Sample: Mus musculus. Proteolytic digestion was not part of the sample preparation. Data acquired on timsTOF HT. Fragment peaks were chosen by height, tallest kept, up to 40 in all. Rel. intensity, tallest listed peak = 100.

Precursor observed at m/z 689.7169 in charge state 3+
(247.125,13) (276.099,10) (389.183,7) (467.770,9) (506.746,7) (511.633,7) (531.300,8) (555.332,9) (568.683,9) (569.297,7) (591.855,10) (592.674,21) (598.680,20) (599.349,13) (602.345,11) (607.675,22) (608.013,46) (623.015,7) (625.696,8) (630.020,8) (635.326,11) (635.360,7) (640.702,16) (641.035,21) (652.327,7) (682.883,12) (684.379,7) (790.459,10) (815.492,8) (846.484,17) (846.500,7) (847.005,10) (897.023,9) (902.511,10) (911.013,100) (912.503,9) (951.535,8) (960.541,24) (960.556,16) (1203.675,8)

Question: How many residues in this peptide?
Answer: Peptide length = 18 residues.

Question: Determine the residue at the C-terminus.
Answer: Glutamate (E)

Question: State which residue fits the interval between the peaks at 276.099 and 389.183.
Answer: The peaks are 113.084 apart, matching leucine or isoleucine (L/I) with residue mass 113.084.

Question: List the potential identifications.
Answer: M(+15.99)QIFVKTLTGKTITLEVE - 99%

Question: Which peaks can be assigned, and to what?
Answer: y_2 = 247.13, b_2 = 276.10, b_3 = 389.18, y_11++ = 602.35, b_5 = 635.33, y_17+++ = 640.70, y_17+++ isotope = 641.04, b_12++ = 682.88, b_15++ = 846.48, b_16-NH3++ = 902.51, b_16++ = 911.01, b_17-H2O++ = 951.54, b_17++ = 960.54, y_17++ = 960.56, y_11 = 1203.68